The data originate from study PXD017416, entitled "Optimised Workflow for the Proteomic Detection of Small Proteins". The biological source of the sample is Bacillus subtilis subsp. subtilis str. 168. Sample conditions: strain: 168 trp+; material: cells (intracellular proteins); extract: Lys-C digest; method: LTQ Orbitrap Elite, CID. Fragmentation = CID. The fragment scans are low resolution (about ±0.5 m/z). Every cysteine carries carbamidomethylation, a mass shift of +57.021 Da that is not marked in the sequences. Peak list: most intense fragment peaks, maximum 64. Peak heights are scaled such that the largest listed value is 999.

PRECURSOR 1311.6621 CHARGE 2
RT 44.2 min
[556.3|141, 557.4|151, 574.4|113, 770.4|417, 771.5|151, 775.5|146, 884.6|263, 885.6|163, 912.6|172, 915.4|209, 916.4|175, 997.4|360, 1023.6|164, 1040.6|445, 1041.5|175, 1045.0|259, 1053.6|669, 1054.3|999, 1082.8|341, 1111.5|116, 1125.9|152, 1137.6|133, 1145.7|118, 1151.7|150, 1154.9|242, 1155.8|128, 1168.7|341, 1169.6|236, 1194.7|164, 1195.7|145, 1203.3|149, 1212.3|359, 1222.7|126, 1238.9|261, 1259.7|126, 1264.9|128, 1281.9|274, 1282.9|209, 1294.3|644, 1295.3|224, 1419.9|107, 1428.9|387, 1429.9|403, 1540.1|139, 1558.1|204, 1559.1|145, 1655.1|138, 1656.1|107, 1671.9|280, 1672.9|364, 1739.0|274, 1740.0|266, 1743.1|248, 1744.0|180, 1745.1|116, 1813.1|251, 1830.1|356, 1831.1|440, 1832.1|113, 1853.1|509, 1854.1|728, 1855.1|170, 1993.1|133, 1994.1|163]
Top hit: SINSDLYSANEFIQRNPVQLGEK
Match probability: 99%
Modifications: none; Chemical formula: C114H180N32O39; Calculated mass: 2621.3085 Da; Precursor mass error: +0.4 ppm; Intensity explained: 61%; Cleavages seen: 15 of 22; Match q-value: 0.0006; Protein match: Fructosamine deglycase FrlB (frlB, O32157); Residues: 52-74; Organism: Bacillus subtilis; Neutral mass: 2621.310 Da; Order taken from the database: S1-N3, S4-D5, P17-V18, Q19-E22
Fragment annotation:
556.3 → y5-18
557.4 → y5-17
574.4 → y5
770.4 → y7
771.5 → y7 isotope
775.5 → b7-18
884.6 → y8
885.6 → y8 isotope
997.4 → y17^2
1023.6 → y9-17
1040.6 → y9
1041.5 → y9 isotope
1053.6 → y18^2
1145.7 → b20^2 or y20-18^2
1151.7 → y10-17
1154.9 → y20^2
1168.7 → y10
1169.6 → y10 isotope
1194.7 → b11
1195.7 → b11 isotope
1238.9 → b22^2
1264.9 → y11-17
1281.9 → y11
1282.9 → y11 isotope
1428.9 → y12
1429.9 → y12 isotope
1558.1 → y13
1559.1 → y13 isotope
1671.9 → y14
1739.0 → b15
1740.0 → b15 isotope
1743.1 → y15
1744.0 → y15 isotope
1813.1 → y16-17
1830.1 → y16
1831.1 → y16 isotope
1853.1 → b16
1993.1 → y17
1994.1 → y17 isotope